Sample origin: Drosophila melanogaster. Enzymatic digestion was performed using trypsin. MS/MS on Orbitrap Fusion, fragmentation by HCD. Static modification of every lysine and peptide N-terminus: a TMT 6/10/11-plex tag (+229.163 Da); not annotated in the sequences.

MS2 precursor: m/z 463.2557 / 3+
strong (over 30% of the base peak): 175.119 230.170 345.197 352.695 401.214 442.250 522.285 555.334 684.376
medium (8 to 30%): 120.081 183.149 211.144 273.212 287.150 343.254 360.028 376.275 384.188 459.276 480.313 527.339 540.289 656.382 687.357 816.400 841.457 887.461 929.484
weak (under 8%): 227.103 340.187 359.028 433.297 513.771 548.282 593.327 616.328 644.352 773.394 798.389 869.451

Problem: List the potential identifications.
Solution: DPLEFRPER
Probability: 99%

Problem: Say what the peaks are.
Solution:
b(1) 345.20
y(8)++ 522.29
y(5)++ 352.70
y(3) 401.21
y(1) 175.12
b(2) 442.25
b(3) 555.33
whole tag 230.17
b(4) 684.38
imm(F) 120.08
y(6)-NH3 816.40
y(5)-NH3 687.36
internal PL-CO 183.15
a(3) 527.34
y(3)-NH3 384.19
a(4) 656.38
y(7)-NH3 929.48
y(4)-NH3 540.29
internal PL 211.14
internal PLE 340.19
internal PE 227.10
y(8)-NH3++ 513.77

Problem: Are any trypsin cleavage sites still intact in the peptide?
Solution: No site was missed.

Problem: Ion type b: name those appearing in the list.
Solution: b1, b2, b3 and b4.

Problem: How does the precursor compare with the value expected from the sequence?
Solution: Compared with the calculated m/z (463.2559), the error amounts to -0.4 ppm.

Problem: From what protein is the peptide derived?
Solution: Probable cytochrome P450 305a1 (Cyp305a1, Q9VW43), residues 418 to 426.